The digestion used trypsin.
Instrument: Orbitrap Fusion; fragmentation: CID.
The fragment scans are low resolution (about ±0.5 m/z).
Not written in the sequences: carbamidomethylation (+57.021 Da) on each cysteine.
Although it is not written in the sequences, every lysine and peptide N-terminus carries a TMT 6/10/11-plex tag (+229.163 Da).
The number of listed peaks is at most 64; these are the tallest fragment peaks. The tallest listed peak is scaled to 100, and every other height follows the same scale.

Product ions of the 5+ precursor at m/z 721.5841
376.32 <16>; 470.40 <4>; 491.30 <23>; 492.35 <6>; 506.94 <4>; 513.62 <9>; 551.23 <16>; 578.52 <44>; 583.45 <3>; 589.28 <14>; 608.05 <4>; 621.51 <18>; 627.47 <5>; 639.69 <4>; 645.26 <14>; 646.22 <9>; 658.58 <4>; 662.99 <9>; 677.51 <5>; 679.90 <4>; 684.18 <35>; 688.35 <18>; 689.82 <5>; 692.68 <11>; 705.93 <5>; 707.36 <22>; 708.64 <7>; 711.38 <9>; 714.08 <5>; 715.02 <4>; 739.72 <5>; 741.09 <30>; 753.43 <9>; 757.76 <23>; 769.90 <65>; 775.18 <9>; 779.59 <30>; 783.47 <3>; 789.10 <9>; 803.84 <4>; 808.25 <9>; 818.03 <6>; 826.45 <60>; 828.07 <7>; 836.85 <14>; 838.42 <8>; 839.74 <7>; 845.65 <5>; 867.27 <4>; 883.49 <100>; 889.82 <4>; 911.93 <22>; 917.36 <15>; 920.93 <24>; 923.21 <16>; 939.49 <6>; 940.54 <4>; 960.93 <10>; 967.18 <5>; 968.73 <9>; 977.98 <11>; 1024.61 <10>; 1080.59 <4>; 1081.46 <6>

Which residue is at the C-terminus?
K, lysine.

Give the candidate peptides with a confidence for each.
FQEHLQLQNLGINPANIGFSTLTMESDK
Probability correct: 0.99
Competing matches: nothing close

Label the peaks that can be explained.
- 376.32: y1
- 491.30: y2
- 492.35: y2 isotope
- 506.94: b6(2+)
- 578.52: y3
- 627.47: b8(2+)
- 684.18: b9(2+)
- 707.36: y4
- 741.09: b10(2+)
- 753.43: b4-H2O
- 769.90: b11(2+)
- 779.59: y12(2+)
- 826.45: b12(2+)
- 838.42: y5
- 920.93: y15(2+)
- 939.49: y6
- 940.54: y6 isotope
- 967.18: b15(2+)
- 977.98: y16(2+)
- 1080.59: b17(2+)

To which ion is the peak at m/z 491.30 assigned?
For m/z 491.30, the assignment is y2: the last 2 residues (DK), charge 1+.

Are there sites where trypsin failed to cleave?
No missed sites.